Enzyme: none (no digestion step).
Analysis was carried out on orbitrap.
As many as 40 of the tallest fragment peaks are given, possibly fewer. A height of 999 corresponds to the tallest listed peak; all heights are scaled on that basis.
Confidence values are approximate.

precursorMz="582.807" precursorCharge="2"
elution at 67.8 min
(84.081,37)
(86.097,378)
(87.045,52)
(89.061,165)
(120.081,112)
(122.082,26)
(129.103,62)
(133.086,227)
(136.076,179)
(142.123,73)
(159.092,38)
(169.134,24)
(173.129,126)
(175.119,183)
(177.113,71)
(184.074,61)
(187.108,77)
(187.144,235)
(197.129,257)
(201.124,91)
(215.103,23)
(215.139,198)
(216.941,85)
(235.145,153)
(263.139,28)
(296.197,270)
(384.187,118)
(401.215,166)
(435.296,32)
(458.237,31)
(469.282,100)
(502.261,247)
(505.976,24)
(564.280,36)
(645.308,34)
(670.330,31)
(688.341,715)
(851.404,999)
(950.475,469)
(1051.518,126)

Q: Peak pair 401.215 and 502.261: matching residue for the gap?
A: The separation is 101.046, consistent with threonine (T) at residue mass 101.048.

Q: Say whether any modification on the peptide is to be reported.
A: No modification to report.

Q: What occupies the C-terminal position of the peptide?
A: Arginine (R)

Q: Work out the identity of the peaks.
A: y1 +R = 175.119, y3 +PE = 401.215, y4 +T = 502.261, y5 +W = 688.341, y6 +Y = 851.404, y7 +V = 950.475, y8 +T = 1051.518, b2 +LT = 215.139, y3-NH3 = 384.187, y5-H2O = 670.330, b2-H2O = 197.129, b3-H2O = 296.197, a2 = 187.144, internal TV-CO = 173.129, internal TV = 201.124, internal VY-CO = 235.145, internal VY = 263.139, imm L/I = 86.097, imm Y = 136.076, imm W = 159.092

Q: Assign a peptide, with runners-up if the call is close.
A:
- LTVYWTPER [0.99]

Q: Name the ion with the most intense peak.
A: For m/z 851.404, the assignment is y6: the last 6 residues (YWTPER), charge 1+.